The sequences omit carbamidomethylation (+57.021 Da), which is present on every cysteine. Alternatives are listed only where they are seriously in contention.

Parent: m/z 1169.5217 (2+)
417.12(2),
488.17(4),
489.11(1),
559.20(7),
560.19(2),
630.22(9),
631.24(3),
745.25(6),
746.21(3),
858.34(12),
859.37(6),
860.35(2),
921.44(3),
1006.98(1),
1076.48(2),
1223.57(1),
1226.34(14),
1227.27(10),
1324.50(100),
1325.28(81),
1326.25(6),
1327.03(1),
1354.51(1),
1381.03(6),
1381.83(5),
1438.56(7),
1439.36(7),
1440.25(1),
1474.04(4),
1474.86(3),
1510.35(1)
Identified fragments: nothing assigned
ID: YSGDTPYSLMFGPDICGTQTK
Probability: 60%
Alternatives: none of these - 40%

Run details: The peptides come from proteins digested with trypsin. Which fragmentation method? CID. Fragment masses are of low resolution, good to about 0.5 m/z.